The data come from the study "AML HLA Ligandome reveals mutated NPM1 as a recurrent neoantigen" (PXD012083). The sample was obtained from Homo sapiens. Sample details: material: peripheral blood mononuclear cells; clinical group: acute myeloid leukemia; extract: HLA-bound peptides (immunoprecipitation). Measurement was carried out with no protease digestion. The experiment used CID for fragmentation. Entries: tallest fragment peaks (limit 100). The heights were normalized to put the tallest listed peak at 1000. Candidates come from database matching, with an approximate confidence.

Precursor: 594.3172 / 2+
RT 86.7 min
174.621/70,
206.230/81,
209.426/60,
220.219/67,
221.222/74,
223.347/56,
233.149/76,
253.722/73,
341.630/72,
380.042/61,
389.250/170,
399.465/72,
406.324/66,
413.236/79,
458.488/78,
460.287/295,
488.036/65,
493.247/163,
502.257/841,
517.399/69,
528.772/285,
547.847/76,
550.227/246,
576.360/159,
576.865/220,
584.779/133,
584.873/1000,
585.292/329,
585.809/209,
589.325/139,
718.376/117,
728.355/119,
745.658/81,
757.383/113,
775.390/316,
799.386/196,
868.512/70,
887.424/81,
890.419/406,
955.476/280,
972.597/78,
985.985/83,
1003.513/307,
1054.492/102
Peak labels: 233.149 (y2), 389.250 (y3), 413.236 (b4), 460.287 (y4), 493.247 (y9-H2O++), 502.257 (y9++), 528.772 (b10++), 585.809 (prec-NH3++), 589.325 (y5), 718.376 (y6), 728.355 (b7), 757.383 (y7-H2O), 775.390 (y7), 799.386 (b8), 890.419 (y8), 955.476 (b9), 1003.513 (y9)
Best candidate: AILDGEEARTI (very strong, 99%)
Modified residues: none | Elemental formula: C50H86N14O19 | Precursor mass error: +0.4 ppm | Cleavages seen: 9 of 10 | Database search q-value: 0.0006 | Organism: Homo sapiens | Stretches of unproven order: A1-I2